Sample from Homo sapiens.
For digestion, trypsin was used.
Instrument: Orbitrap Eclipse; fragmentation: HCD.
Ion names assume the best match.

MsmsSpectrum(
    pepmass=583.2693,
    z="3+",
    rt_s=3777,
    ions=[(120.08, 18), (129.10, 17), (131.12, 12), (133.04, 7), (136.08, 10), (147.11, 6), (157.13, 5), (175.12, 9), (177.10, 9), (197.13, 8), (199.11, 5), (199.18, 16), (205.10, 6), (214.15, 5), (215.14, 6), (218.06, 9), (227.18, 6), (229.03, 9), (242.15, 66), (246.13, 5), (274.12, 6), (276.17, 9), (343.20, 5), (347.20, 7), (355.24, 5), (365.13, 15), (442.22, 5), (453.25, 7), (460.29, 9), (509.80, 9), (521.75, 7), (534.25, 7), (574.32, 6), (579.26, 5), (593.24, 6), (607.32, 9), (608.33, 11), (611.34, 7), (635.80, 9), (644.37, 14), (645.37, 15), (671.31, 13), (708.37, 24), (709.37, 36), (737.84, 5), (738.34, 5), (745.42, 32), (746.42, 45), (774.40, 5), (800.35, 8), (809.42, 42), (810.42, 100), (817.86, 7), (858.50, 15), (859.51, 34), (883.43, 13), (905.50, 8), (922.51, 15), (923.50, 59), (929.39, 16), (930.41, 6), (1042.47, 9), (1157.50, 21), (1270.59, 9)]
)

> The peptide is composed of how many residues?
Residue count: 15.

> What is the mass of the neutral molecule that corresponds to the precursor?
That works out to 1746.786 Da: (m/z − 1.00728) × 3.

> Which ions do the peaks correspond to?
F immonium at 120.08, y1-H2O at 129.10, C(cam) immonium at 133.04, y1 at 147.11, a2 at 246.13, b2 at 274.12, y9++ at 521.75, y5 at 534.25, y10++ at 579.26, y11++ at 635.80, y6 at 671.31, y13++ at 737.84, y13++ M+1 at 738.34, y7 at 800.35, y14++ at 817.86, y8 at 929.39, y9 at 1042.47, y10 at 1157.50, y11 at 1270.59

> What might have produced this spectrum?
IC(cam)GFLDIEEHENSGK
How sure: firm
Runners-up: none in contention
Further peaks fit a co-eluting peptide: GAILTTM(ox)LATR [z=2] - y1 at 175.12, b3 at 242.15, y2 at 276.17, y3 at 347.20, b4 at 355.24, y4 at 460.29, y5 at 607.32, y6 at 708.37, y7 at 809.42, y8 at 922.51